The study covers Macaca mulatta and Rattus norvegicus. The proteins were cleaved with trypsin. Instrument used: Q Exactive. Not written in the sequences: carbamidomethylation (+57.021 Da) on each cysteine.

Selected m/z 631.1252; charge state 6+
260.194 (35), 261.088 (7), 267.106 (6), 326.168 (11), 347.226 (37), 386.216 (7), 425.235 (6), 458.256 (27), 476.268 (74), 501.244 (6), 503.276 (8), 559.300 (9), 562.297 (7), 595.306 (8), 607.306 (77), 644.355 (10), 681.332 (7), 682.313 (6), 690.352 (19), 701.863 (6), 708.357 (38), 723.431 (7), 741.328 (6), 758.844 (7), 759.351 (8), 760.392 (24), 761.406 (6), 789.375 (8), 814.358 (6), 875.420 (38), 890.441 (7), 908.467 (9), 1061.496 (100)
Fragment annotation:
260.194 → y2
261.088 → internal ME
267.106 → internal EH
326.168 → internal PDL
347.226 → y3
425.235 → internal PDLV
458.256 → y4-H2O
476.268 → y4
559.300 → b10++
562.297 → internal PDLVH
607.306 → y5
644.355 → b12++
690.352 → internal PDLVHQ
701.863 → b13++
708.357 → y6
723.431 → b7
758.844 → y14-H3PO4++
759.351 → y14-H3PO4++ M+1
908.467 → y8
Rank 1: VAKPDLVHQEAVDKEESYES[+79.9663]SGEHESLTMESLK
Chance of being right: 0.40
Close rivals: VAKPDLVHQEAVDKEESYESS[+79.9663]GEHESLTMESLK 0.35; VAKPDLVHQEAVDKEESYESSGEHES[+79.9663]LTMESLK 0.10; VAKPDLVHQEAVDKEES[+79.9663]YESSGEHESLTMESLK 0.10
The site of the modification is ambiguous.